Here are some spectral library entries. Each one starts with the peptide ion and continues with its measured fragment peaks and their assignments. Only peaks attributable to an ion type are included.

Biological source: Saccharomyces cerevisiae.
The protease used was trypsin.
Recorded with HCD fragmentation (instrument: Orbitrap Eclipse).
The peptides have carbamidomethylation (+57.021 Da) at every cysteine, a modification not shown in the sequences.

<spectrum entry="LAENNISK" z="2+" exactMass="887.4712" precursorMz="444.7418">
<MZ>775.392 704.356 157.133 185.128 575.314 234.145 686.347 358.135 347.226 229.093 542.260 244.094 340.124 471.217 201.123 758.363 687.336 429.172 342.179</MZ>
<int>100.0 86.2 47.8 32.1 28.2 23.9 16.3 13.7 12.9 10.2 9.8 9.4 9.3 8.2 7.9 7.3 7.3 7.2 6.2</int>
<assignment>"y7" "y6" "a2" "b2" "y5" "y2" "y6-H2O" "internal ENN" "y3" "internal NN" "b5" "internal EN" "internal ENN-H2O" "internal ENNI" "internal IS" "y7-NH3" "y6-NH3" "internal AENN" "internal NNI"</assignment>
</spectrum>
How sure: 0.99

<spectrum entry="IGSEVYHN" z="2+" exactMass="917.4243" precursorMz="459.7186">
<MZ>805.346 270.118 433.181 258.144 171.112 748.321 532.254 240.135</MZ>
<int>100.0 50.0 40.7 31.0 30.8 29.0 25.6 20.0</int>
<assignment>"y7" "y2" "y3" "b3" "b2" "y6" "y4" "b3-H2O"</assignment>
</spectrum>
How sure: 0.99

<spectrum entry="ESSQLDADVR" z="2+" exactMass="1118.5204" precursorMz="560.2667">
<MZ>274.186 575.277 688.361 175.118 460.254 551.753 799.387</MZ>
<int>100.0 97.3 86.8 65.7 33.3 32.8 26.5</int>
<assignment>"y2" "y5" "y6" "y1" "y4" "prec-NH3++" "y7-NH3"</assignment>
</spectrum>
How sure: 0.99

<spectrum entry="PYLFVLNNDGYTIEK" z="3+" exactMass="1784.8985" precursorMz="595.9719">
<MZ>710.366 261.122 374.208 620.341 521.275 493.282 258.144 490.280 939.443 733.420</MZ>
<int>100.0 62.4 60.2 59.6 58.3 48.8 40.4 40.0 32.5 32.5</int>
<assignment>"y6" "b2" "b3" "b5" "b4" "a4" "y2-H2O" "y4" "y8" "b6"</assignment>
</spectrum>
How sure: 0.99

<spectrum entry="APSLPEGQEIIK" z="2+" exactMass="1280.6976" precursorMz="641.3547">
<MZ>913.497 1113.610 256.128 457.251 341.217 238.117 369.212 351.202 654.308 605.837 280.164 173.127 687.400 1026.574 298.174 201.122 169.096 816.445 541.226 260.196 185.091 895.478 513.793 167.081 909.423</MZ>
<int>100.0 19.4 18.6 14.8 13.9 11.4 11.1 10.1 9.0 7.9 6.3 6.0 6.0 5.7 5.4 4.4 4.3 3.8 3.5 3.4 3.4 2.8 2.7 2.6 2.5</int>
<assignment>"y8" "y10" "b3" "y8++" "a4" "b3-H2O" "b4" "b4-H2O" "internal PEGQEI" "y11++" "internal PSL-H2O" "internal SL-CO" "y6" "y9" "internal PSL" "internal SL" "b2" "y7" "internal PEGQE" "y2" "internal PS" "y8-H2O" "y9++" "internal PS-H2O" "b9"</assignment>
</spectrum>
How sure: 0.99